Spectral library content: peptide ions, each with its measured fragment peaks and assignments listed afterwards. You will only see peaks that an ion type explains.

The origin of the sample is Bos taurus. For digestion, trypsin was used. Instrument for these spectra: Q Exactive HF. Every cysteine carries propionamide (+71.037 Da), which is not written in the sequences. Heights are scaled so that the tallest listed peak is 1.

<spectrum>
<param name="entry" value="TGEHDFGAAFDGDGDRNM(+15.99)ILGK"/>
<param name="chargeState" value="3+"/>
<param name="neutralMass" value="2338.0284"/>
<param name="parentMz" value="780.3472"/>
<mz_values>186.124 204.134 253.092 317.218 425.177 478.271 510.269 540.205 564.289 596.289 684.640 687.272 746.661 759.016 774.682 815.322 826.885 881.864 886.376 900.414 955.365 957.929 1011.900 1148.454 1191.572</mz_values>
<intensity_values>0.155 0.790 0.202 0.438 0.412 0.133 0.297 0.429 0.134 0.322 0.165 0.295 0.155 1.000 0.257 0.209 0.263 0.128 0.320 0.330 0.195 0.311 0.181 0.180 0.146</intensity_values>
<label>"y2-H2O+" "y2+" "HD internal" "y3+" "b4+" "y9-CH4SO++" "y9++" "b5+" "y11-CH4SO++" "y11++" "y19+++" "b6+" "y21+++" "p-CH4SO+++" "p-NH3+++" "b8+" "y16++" "b17++" "b9+" "y17++" "b18++" "y18++" "b19++" "b11+" "y11+"</label>
</spectrum>
Probability: 0.99

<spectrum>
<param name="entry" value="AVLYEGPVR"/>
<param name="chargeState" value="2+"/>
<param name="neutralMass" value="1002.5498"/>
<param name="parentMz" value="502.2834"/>
<mz_values>70.066 72.081 84.045 86.097 102.055 112.086 136.075 143.118 155.081 169.133 171.113 175.119 197.129 249.159 277.153 284.198 293.112 371.239 411.235 428.262 540.273 557.303 720.363 833.449</mz_values>
<intensity_values>0.190 0.452 0.081 1.000 0.050 0.020 0.166 0.674 0.029 0.030 0.561 0.129 0.029 0.244 0.107 0.122 0.025 0.027 0.025 0.383 0.023 0.401 0.401 0.268</intensity_values>
<label>"immonium P" "immonium V" "immonium E-H2O" "immonium L/I" "immonium E" "immonium R-NH3" "immonium Y" "a2+" "GP internal" "PV-CO internal" "b2+" "y1+" "PV internal" "LY-CO internal" "LY internal" "b3+" "YE internal" "y3+" "y4-NH3+" "y4+" "y5-NH3+" "y5+" "y6+" "y7+"</label>
</spectrum>
Probability: 0.99

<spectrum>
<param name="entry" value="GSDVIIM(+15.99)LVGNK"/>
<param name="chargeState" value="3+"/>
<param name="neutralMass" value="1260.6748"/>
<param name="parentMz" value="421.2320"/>
<mz_values>129.102 145.061 318.177 359.155 417.247 530.330 677.367</mz_values>
<intensity_values>0.916 1.000 0.839 0.596 0.616 0.668 0.620</intensity_values>
<label>"y1-H2O+" "b2+" "y3+" "b4+" "y4+" "y5+" "y6+"</label>
</spectrum>
Probability: 0.99